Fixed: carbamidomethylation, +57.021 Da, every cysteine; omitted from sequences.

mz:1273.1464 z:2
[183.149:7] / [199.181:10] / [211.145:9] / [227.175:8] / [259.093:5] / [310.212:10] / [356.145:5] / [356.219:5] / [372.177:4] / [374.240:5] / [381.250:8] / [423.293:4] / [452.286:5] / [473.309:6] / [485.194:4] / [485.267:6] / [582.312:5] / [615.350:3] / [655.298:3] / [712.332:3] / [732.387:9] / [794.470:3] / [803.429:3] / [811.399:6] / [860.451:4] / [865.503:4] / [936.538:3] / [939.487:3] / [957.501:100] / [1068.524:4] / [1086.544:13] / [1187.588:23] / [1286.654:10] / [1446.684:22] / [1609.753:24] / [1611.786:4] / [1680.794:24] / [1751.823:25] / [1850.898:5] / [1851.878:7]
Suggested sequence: LIEEPIVAAYCVTEPGAGSDVAGVK (99%)
Modifications: only the fixed ones
Theoretical neutral mass: 2544.2782 Da
Matched intensity: 93%
Cleavages seen: 18 of 24
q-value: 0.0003
Organism: Trichoplusia ni
Residues whose order the peaks leave open: G18-D20, A22-K25
Interpreted peaks:
[183.149:7] = int PI-CO / [199.181:10] = a2 / [211.145:9] = int PI / [227.175:8] = b2 / [259.093:5] = int EE / [310.212:10] = int PIV / [356.145:5] = int EEP / [356.219:5] = b3 / [372.177:4] = int IEE / [374.240:5] = y4 / [381.250:8] = int PIVA / [423.293:4] = unknown / [452.286:5] = int PIVAA / [473.309:6] = y5 / [485.194:4] = unknown / [485.267:6] = b4 / [582.312:5] = b5 / [615.350:3] = int PIVAAY / [655.298:3] = unknown / [712.332:3] = unknown / [732.387:9] = y8 / [794.470:3] = b7 / [803.429:3] = y9 / [811.399:6] = unknown / [860.451:4] = y10 / [865.503:4] = b8 / [936.538:3] = b9 / [939.487:3] = y11-H2O / [957.501:100] = y11 / [1068.524:4] = y12-H2O / [1086.544:13] = y12 / [1187.588:23] = y13 / [1286.654:10] = y14 / [1446.684:22] = y15 / [1609.753:24] = y16 / [1611.786:4] = unknown / [1680.794:24] = y17 / [1751.823:25] = y18 / [1850.898:5] = y19 / [1851.878:7] = unknown

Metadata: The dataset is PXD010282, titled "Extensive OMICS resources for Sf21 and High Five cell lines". Species listed for the study: Spodoptera frugiperda and Trichoplusia ni. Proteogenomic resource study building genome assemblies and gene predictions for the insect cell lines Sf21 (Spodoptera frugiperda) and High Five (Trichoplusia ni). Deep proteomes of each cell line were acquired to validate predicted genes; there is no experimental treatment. Sample details: strain: High Five; material: cells; extract: tryptic peptides, high pH reversed-phase prefractionated; method: MaxQuant Andromeda peak list, HCD FTMS. The proteins underwent trypsin digestion. The software merged each recognised isotope cluster into one peak at charge 1.